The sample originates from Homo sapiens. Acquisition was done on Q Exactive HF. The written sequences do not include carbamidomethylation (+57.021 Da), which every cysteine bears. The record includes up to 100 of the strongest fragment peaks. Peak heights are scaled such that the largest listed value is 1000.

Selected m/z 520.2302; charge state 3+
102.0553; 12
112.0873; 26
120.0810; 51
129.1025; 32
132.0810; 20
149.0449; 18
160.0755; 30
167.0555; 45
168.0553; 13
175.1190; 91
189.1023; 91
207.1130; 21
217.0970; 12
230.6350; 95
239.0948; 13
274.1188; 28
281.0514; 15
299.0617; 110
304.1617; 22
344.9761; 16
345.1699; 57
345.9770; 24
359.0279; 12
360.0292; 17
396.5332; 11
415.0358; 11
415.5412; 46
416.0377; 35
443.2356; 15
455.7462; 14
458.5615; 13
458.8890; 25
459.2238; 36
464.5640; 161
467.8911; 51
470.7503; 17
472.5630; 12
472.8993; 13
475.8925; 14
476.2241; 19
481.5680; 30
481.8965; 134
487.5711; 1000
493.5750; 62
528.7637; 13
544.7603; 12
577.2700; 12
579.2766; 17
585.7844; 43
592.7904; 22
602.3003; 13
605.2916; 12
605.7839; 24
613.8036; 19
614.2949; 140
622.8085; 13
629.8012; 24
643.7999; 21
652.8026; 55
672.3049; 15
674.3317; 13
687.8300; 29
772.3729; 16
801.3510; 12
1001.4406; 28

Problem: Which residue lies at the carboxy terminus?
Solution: Arginine, written R.

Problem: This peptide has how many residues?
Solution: A total of 12 residues.

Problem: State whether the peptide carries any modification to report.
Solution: Yes: phosphorylation on S1.

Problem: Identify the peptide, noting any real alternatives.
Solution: S(ph)FGNRVENDRER (secure, 99%)

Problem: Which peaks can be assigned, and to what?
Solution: 175.1190 -> y1 +R; 304.1617 -> y2 +E; 230.6350 -> y3++ +R; 345.1699 -> y5++ +ND; 459.2238 -> y7++ +VE; 396.5332 -> y9+++ +NR; 622.8085 -> y10++ +G; 415.5412 -> y10+++; 464.5640 -> y11+++ +F; 443.2356 -> y3-NH3; 672.3049 -> y5-NH3; 801.3510 -> y6-NH3; 528.7637 -> y8-NH3++; 585.7844 -> y9-NH3++; 613.8036 -> y10-H2O++; 614.2949 -> y10-NH3++; 687.8300 -> y11-NH3++; 217.0970 -> b2-H3PO4; 274.1188 -> b3-H3PO4; 772.3729 -> b7-H3PO4; 1001.4406 -> b9-H3PO4; 579.2766 -> b10-H3PO4++; 643.7999 -> b11-H3PO4++; 487.5711 -> precursor-H3PO4+++; 102.0553 -> immonium E; 112.0873 -> immonium R-NH3; 120.0810 -> immonium F